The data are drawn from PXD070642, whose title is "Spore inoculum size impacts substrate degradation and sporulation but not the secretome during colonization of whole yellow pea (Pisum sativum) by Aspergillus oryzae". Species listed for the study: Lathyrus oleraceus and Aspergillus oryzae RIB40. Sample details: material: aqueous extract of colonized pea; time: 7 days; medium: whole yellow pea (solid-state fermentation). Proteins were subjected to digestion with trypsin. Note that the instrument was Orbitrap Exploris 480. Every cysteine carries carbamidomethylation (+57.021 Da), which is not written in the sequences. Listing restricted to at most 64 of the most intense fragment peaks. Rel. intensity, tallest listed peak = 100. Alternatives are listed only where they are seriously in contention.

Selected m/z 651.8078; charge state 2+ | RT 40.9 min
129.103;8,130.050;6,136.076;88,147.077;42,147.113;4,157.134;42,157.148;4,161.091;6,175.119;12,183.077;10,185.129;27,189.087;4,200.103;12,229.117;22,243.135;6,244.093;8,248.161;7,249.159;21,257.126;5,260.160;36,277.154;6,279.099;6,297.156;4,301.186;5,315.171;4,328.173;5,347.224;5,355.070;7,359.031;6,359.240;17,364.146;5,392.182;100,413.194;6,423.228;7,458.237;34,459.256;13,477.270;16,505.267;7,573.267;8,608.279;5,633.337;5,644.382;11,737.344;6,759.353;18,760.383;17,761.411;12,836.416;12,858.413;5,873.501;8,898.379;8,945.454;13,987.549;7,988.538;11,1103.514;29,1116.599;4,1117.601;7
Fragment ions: y1 175.119, b2-NH3 183.077, b2 200.103, b3 257.126, y4 458.237, y5 573.267, y7 858.413, y8 945.454, y10 1103.514
Hits:
1) AQGTSVWDPEGR (99%)
Chemical formula: C55H83N17O20
Share of listed intensity explained: 16%
Cleavages seen: 7 of 11
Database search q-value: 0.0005
Protein's organism: Aspergillus oryzae
Precursor neutral mass: 1301.601 Da
Order not shown by the fragments: A1-Q2, V6-W7, P9-G11